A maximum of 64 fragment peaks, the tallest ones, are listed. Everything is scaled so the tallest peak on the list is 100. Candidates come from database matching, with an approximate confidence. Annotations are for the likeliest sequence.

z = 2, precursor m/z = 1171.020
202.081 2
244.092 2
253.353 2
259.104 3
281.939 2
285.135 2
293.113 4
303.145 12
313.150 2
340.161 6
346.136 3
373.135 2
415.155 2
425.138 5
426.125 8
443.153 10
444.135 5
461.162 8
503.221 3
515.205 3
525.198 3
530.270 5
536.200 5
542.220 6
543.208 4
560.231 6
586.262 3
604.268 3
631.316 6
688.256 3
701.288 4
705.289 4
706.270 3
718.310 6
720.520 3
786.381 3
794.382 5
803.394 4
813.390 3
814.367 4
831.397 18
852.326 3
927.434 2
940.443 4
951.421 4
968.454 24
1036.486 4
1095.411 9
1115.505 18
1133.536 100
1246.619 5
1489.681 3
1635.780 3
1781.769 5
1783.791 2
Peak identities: {"202.081": "internal NS", "244.092": "internal EN", "259.104": "b3", "285.135": "y2-H2O", "293.113": "internal YE", "303.145": "y2", "340.161": "internal PGGQ", "346.136": "b4", "373.135": "internal ENE", "443.153": "b5-H2O", "444.135": "b5-NH3", "461.162": "b5", "503.221": "internal PGGQY", "530.270": "y4", "536.200": "internal YENE", "542.220": "b6-H2O", "543.208": "b6-NH3", "560.231": "b6", "604.268": "internal PGGQYT", "631.316": "y5", "705.289": "b7-H2O", "706.270": "b7-NH3", "794.382": "y6", "852.326": "b8", "1036.486": "y9", "1095.411": "b10", "1133.536": "y10", "1246.619": "y11"}
Candidate sequences:
1. SGNSDVYENEIPGGQYTNLHF (99%)
Calculated mass: 2340.0295 Da
Bond coverage: 12 of 20
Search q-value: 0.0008
Protein: Pyruvate carboxylase, mitochondrial (PC, P11498)
Position in protein: 856-876
Species: Homo sapiens
Residues the ladder does not order: S1-N3, Y7-E8, N9-E10, G13-Q15, N18-L19, H20-F21

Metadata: The sample originates from Homo sapiens. The sample: material: cells; extract: streptavidin pull-down of biotinylated proteins. Proteins were proteolysed with trypsin. Instrument of acquisition: Q Exactive HF. Peaks come from MaxQuant's processed lists, in which most multiply charged fragments are given as 1+.